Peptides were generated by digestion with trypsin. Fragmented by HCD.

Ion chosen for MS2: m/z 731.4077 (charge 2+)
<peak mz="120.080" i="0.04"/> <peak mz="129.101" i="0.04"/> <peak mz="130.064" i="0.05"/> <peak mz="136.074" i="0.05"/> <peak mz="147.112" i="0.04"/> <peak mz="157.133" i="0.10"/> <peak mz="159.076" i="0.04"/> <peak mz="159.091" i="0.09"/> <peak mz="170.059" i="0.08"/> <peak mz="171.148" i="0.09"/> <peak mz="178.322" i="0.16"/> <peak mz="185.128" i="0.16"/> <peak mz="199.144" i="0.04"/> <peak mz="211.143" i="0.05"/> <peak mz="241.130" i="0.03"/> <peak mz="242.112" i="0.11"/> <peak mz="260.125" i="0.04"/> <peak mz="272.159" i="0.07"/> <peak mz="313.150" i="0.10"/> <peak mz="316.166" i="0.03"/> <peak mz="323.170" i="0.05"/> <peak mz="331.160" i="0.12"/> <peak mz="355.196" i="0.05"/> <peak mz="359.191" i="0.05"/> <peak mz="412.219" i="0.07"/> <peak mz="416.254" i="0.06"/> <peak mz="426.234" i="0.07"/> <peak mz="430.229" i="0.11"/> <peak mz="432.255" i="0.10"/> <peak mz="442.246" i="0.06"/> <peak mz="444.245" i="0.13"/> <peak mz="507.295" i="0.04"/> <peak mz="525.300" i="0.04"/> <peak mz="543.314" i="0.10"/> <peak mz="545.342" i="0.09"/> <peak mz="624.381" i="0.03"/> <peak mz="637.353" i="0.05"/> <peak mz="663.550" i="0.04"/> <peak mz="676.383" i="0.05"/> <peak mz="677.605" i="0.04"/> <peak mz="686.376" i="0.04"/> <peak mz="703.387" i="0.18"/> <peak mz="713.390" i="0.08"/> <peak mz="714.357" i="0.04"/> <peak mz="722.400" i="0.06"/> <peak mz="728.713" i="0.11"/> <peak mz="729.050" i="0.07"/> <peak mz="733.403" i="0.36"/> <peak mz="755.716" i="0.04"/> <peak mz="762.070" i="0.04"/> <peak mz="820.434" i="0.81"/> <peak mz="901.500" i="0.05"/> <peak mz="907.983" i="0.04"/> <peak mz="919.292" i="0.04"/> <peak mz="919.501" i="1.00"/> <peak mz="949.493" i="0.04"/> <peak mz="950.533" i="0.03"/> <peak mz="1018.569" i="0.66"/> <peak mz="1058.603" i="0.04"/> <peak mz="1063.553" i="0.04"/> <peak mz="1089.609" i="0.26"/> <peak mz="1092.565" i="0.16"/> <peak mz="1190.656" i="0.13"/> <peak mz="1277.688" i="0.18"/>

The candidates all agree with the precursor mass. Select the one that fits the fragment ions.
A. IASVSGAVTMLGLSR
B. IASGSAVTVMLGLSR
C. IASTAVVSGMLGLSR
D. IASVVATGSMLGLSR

Option C: IASTAVVSGMLGLSR.

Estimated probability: 0.99
Fragment assignments: {"y9": 919.501, "y8": 820.434, "y10": 1018.569, "y7": 733.403, "y11": 1089.609, "y13": 1277.688, "b2": 185.128, "y12": 1190.656, "b5": 444.245, "int ASTA": 331.160, "int AST-18": 242.112, "b6": 543.314, "a2": 157.133, "y4": 432.255, "y5": 545.342, "int VV-28": 171.148, "b5-18": 426.234, "b3": 272.159, "prec-18^2+": 722.400, "b4-18": 355.196, "y9-18": 901.500, "int STAV": 359.191, "y6": 676.383, "int AST": 260.125, "int VV": 199.144, "b6-18": 525.300, "int AS": 159.076}